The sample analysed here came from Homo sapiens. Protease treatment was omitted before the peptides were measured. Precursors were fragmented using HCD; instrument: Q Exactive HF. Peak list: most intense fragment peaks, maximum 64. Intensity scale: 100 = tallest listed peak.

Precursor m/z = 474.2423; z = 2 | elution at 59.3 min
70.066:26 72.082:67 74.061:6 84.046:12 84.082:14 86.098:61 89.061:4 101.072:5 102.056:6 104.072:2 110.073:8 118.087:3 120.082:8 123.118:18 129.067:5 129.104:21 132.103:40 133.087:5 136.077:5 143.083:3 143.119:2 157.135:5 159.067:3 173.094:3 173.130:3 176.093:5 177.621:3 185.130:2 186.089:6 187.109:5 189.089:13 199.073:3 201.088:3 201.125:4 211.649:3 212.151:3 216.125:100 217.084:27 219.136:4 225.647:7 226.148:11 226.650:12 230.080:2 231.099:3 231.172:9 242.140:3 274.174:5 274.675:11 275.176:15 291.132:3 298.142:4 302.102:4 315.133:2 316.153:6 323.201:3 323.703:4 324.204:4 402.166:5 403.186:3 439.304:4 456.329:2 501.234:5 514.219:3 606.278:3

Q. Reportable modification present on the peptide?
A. None.

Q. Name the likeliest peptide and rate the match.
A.
1. SEVSEGQVL	0.99

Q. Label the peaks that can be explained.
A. 72.082: imm V | 84.046: imm E-H2O | 86.098: imm L/I | 101.072: imm Q | 102.056: imm E | 132.103: y1 | 189.089: a2 | 199.073: b2-H2O | 217.084: b2 | 231.172: y2 | 298.142: b3-H2O | 315.133: internal-EGQ | 316.153: b3 | 402.166: internal-SEGQ | 403.186: b4 | 514.219: b5-H2O

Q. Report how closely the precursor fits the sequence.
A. Theoretical m/z = 474.2376, thus error = +9.8 ppm.